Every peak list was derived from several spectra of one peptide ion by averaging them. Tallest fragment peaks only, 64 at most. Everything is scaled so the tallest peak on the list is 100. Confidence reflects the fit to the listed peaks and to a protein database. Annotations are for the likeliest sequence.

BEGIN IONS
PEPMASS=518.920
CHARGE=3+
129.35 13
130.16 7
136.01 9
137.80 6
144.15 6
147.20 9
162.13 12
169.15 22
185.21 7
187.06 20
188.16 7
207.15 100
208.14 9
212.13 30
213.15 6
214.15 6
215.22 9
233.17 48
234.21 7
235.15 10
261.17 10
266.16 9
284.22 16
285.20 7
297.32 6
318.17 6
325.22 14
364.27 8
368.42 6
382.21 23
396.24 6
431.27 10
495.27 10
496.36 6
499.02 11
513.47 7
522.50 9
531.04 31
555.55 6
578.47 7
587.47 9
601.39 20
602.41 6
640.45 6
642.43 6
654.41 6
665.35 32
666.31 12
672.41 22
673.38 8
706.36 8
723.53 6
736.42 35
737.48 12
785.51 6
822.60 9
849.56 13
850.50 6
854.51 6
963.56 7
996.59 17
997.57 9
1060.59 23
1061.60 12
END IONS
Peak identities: y1+ (147.20), y2+ (284.22), y3+ (431.27), y5+ (665.35), y6+ (736.42), y7+ (849.56), y8+ (963.56), y9+ (1060.59), y9++ (531.04), y10++ (587.47), b2+ (235.15), b3+ (382.21), b4+ (495.27), b6+ (706.36), y2-H2O+ (266.16), b3-H2O+ (364.27), a2+ (207.15), y5+ 13C (666.31), y6+ 13C (737.48), y7+ 13C (850.50), y9+ 13C (1061.60)
Likeliest peptide: SFM(ox)LPNIASM(ox)FHK
P(correct): 99%
Could also be: n/a
Modifications: oxidation on M3 and oxidation on M10 | Chemical formula: C70H107N17O19S2 | Calculated mass: 1553.7371 Da | Intensity explained: 47% | Bond coverage: 10 of 12 | Residues the ladder does not order: S1-F2, S9-M10

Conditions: Sampled organism(s): Zea mays. The fragments were produced by HCD. The fragment scans are low resolution (about ±0.5 m/z).